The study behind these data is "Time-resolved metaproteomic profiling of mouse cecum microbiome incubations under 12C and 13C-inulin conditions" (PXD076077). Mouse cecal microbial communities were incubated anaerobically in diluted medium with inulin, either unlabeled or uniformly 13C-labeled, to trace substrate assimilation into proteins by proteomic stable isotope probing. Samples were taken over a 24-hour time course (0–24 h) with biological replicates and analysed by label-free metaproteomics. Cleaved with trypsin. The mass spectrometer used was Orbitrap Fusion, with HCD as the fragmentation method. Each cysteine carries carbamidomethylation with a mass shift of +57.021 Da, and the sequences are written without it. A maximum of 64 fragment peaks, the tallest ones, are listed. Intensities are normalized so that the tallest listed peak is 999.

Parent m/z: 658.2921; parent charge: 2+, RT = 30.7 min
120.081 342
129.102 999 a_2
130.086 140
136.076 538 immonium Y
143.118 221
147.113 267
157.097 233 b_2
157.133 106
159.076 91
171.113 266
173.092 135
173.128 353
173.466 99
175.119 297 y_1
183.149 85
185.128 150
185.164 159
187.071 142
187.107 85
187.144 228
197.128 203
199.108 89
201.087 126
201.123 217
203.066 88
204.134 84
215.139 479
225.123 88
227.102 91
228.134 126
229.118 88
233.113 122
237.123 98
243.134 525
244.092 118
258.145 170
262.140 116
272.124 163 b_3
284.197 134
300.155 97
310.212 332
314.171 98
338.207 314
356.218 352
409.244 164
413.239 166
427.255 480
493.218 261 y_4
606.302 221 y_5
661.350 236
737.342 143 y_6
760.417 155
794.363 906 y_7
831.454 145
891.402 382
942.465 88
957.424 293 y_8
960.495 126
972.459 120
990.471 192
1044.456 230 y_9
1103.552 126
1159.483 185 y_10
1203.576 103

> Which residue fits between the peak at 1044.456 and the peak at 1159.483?
The peaks are 115.027 apart, matching aspartate (D) with residue mass 115.027.

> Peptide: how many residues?
It contains 12 residues.

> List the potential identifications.
1. GVDSYGMICSAR (confidence 99%)
Further peaks fit a co-eluting peptide: LGGEEAVANTLDK (2+), giving 147.113 y_1; 171.113 b_2; 228.134 b_3; 262.140 y_2; 661.350 y_6; 760.417 y_7; 831.454 y_8; 960.495 y_9; 1203.576 y_12